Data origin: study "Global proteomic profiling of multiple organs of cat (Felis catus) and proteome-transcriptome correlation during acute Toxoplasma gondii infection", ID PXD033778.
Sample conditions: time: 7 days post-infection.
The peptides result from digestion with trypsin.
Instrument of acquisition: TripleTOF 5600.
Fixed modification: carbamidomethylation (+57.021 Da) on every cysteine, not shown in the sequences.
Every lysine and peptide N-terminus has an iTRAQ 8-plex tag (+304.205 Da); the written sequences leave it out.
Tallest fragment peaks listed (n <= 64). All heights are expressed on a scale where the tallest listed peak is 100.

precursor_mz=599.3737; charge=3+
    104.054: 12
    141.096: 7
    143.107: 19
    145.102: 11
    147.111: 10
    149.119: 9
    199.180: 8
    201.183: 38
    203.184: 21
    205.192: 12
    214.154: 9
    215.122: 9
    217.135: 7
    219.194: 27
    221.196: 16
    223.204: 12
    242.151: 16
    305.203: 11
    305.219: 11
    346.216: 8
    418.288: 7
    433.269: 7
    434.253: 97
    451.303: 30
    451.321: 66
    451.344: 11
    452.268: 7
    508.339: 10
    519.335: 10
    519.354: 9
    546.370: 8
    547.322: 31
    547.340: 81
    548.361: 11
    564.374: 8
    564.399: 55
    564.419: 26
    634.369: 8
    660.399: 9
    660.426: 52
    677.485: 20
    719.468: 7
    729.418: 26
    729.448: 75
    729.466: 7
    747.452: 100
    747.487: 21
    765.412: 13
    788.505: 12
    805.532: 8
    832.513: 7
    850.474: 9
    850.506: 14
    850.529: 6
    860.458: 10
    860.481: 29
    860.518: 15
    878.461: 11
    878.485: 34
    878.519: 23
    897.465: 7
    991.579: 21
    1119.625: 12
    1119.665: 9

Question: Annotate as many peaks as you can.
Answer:
* 104.054 = Imm-M
* 214.154 = int IQ-CO
* 242.151 = int IQ
* 434.253 = b1
* 451.303 = y5-NH3^2
* 451.321 = y1
* 519.354 = a2
* 547.340 = b2
* 564.399 = y2
* 660.426 = b3
* 677.485 = y3
* 729.448 = b4-H2O
* 747.452 = b4
* 788.505 = y4-NH3
* 805.532 = y4
* 860.481 = b5-H2O
* 878.485 = b5
* 991.579 = b6
* 1119.625 = b7
* 1119.665 = y7-NH3

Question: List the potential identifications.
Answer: ELISMIQILK (99%)

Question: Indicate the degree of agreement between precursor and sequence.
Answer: m/z calculated: 599.3774. Resulting error: -6.1 ppm.

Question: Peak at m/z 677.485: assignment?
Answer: At m/z 677.485 the ion is y3, which denotes the last 3 residues (ILK), charge 1+.